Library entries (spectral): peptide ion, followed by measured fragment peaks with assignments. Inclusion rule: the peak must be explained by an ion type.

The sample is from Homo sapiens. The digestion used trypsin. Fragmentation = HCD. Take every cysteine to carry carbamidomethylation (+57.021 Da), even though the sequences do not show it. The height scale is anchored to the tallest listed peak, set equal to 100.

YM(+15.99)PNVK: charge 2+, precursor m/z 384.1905
#1 129.102	72 (y1-H2O)
#2 130.086	26 (y1-NH3)
#3 136.076	41 (immonium Y)
#4 147.113	31 (y1)
#5 246.181	8 (y2)
#6 311.108	6 (b2)
#7 311.173	10 (PNV internal)
#8 360.227	5 (y3)
#9 440.247	7 (y4-NH3)
#10 457.278	100 (y4)
Assignment confidence: almost certain, 98%

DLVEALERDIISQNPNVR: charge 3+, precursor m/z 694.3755
#1 101.072	2 (immonium Q)
#2 175.119	12 (y1)
#3 201.124	73 (a2)
#4 216.098	7 (SQ internal)
#5 229.118	85 (b2)
#6 243.147	2 (y4++)
#7 328.187	15 (b3)
#8 330.142	2 (SQN internal)
#9 407.711	3 (y7++)
#10 457.231	3 (b4)
#11 463.752	2 (b8++)
#12 485.285	43 (y4)
#13 514.260	2 (LERD internal)
#14 521.267	4 (b9++)
#15 528.266	10 (b5)
#16 577.806	2 (b10++)
#17 599.326	31 (y5)
#18 656.359	3 (y11++)
#19 712.367	2 (y12-NH3++)
#20 720.881	17 (y12++)
#21 727.384	20 (y6)
#22 777.427	22 (y13++)
#23 797.388	8 (y7-NH3)
#24 803.929	2 (y14-H2O++)
#25 804.424	3 (y14-NH3++)
#26 812.942	52 (y14++)
#27 814.417	63 (y7)
#28 868.460	11 (y15-H2O++)
#29 868.955	16 (y15-NH3++)
#30 877.464	100 (y15++)
#31 918.481	3 (y16-NH3++)
#32 926.497	3 (b8)
#33 926.998	45 (y16++)
#34 927.501	82 (y8)
#35 1040.581	3 (y9)
#36 1041.518	32 (b9)
#37 1126.607	3 (a10)
#38 1154.606	31 (b10)
#39 1267.691	15 (b11)
Assignment confidence: almost certain, 99%